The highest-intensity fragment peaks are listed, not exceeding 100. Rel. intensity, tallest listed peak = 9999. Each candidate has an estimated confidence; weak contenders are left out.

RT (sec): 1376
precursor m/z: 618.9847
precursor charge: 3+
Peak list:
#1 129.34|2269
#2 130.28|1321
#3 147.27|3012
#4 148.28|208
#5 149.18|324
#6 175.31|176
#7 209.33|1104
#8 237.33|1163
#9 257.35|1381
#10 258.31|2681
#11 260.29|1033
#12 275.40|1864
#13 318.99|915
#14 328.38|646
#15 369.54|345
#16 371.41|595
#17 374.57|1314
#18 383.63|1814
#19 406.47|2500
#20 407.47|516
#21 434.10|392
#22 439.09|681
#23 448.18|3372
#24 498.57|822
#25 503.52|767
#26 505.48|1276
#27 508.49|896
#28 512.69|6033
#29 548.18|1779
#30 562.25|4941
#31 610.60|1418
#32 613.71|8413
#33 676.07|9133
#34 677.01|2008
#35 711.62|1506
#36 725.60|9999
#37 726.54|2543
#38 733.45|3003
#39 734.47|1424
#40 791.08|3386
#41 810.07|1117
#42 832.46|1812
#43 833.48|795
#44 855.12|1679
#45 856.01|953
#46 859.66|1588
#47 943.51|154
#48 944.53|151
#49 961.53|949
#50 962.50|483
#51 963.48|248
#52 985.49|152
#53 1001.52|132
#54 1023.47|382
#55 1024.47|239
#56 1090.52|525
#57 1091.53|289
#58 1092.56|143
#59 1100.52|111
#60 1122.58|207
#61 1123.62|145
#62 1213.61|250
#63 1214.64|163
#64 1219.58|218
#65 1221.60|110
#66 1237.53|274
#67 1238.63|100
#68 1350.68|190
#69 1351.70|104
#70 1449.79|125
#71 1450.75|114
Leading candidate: HVRDKEEEVDLVMQK
Posterior probability: 99%
Other candidates: nothing close
Modified residues: none | Formula: C78H131N23O27S | Monoisotopic mass: 1853.9305 Da | Precursor mass error: +0.9 ppm | Intensity explained: 74% | Bond coverage: 13 of 14 | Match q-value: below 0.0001
Interpreted peaks: 129.34 y1-H2O or y2-H2O++; 147.27 y1; 209.33 a2; 237.33 b2; 257.35 y2-H2O; 258.31 y2-NH3; 275.40 y2; 318.99 b5++; 383.63 b6++; 406.47 y3; 407.47 y3 13C; 439.09 b7-H2O++; 448.18 b7++; 503.52 b8-H2O++; 505.48 y4; 508.49 b4; 512.69 b8++; 562.25 b9++; 610.60 y10++ or b10-H2O++; 676.07 b11++; 725.60 b12++; 733.45 y6; 734.47 y6 13C; 791.08 b13++; 810.07 y13++; 832.46 y7; 833.48 y7 13C; 855.12 b14++; 859.66 y14++; 961.53 y8; 962.50 y8 13C; 1023.47 b8; 1024.47 b8 13C; 1090.52 y9; 1091.53 y9 13C; 1122.58 b9; 1123.62 b9 13C; 1237.53 b10; 1238.63 b10 13C; 1449.79 b12; 1450.75 b12 13C

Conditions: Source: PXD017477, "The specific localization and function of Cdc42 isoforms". The origin of the sample is Homo sapiens. Sample conditions: strain: HEK; material: cell lysate; extract: GFP-Trap immunoprecipitation, on-bead trypsin/LysC digest; time: 2 days after transfection. Cleaved with trypsin. Acquired on Orbitrap Fusion with HCD. Expect fragment mass errors of up to 0.5 m/z.